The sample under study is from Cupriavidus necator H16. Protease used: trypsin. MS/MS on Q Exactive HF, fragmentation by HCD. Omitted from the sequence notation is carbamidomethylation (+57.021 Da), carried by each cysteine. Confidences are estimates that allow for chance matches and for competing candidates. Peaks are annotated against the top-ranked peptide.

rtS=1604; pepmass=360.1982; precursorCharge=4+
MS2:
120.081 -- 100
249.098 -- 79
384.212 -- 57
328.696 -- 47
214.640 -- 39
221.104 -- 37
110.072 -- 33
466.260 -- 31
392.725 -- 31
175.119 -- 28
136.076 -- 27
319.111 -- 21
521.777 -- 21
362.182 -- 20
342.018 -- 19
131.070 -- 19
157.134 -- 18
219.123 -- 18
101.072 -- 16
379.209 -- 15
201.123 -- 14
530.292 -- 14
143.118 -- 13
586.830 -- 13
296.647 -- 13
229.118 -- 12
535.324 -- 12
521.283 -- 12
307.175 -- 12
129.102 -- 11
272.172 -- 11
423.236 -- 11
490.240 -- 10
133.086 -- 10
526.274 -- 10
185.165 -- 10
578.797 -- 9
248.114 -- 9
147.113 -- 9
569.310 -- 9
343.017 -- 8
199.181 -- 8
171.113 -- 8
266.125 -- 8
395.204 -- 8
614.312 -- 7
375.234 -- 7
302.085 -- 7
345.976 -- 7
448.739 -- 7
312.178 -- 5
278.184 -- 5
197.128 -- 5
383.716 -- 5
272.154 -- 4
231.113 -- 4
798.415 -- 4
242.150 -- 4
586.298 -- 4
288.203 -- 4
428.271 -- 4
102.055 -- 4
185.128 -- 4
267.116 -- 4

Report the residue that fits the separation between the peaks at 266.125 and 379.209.
The separation is 113.084, consistent with leucine or isoleucine (L/I) at residue mass 113.084.

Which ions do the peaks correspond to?
y1 +R at 175.119, y2 +P at 272.172, y3 +R at 428.271, y3++ at 214.640, y4++ +D at 272.154, y5++ +L at 328.696, y6++ +Q at 392.725, y7++ +F at 466.260, y8++ +Q at 530.292, y9++ +L at 586.830, b2 +QH at 266.125, b3 +L at 379.209, y4-NH3 at 526.274, y6-H2O++ at 383.716, y6-NH3++ at 384.212, y8-H2O++ at 521.283, y8-NH3++ at 521.777, b2-H2O at 248.114, b2-NH3 at 249.098, b3-NH3 at 362.182, b4-NH3 at 490.240, a1 at 101.072, int. LD-CO at 201.123, int. LD at 229.118, int. LQ at 242.150, immonium H at 110.072, immonium F at 120.081

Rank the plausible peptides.
1. QHLQFQLDRPR: very strong

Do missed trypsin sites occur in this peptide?
Zero missed sites.

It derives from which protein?
N-acetyltransferase (H16_A1117, Q0KCL3), residues 187 to 197.